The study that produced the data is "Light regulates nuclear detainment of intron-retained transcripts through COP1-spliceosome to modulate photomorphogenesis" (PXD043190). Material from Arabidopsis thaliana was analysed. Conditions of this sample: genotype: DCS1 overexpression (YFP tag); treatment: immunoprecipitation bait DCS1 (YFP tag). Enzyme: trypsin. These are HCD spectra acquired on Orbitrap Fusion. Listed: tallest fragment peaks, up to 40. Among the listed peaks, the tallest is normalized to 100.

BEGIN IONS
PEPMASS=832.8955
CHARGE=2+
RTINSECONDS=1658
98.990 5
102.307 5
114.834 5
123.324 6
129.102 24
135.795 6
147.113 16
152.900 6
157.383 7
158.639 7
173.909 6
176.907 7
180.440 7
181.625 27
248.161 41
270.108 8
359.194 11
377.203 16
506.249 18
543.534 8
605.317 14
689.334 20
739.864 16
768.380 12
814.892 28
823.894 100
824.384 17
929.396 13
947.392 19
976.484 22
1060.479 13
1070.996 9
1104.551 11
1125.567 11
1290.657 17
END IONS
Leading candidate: EGTSGEKEEIVEETK (confidence 99%)
Modified residues: none
Elemental formula: C68H113N17O31
Calculated mass: 1663.7788 Da
Precursor mass error: -1.4 ppm
Cleavages seen: 11 of 14
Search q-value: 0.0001
Order not fixed by the main ion series: G5-K7
Marked peaks:
147.113,y1 +K
248.161,y2 +T
377.203,y3 +E
506.249,y4 +E
605.317,y5 +V
976.484,y8 +EEI
1290.657,y11 +GEK
689.334,y12²⁺ +S
739.864,y13²⁺ +T
768.380,y14²⁺ +G
947.392,b9
1060.479,b10 +I
129.102,y1-H2O
359.194,y3-H2O
270.108,b3-H2O
929.396,b9-H2O
823.894,precursor-H2O²⁺
824.384,precursor-NH3²⁺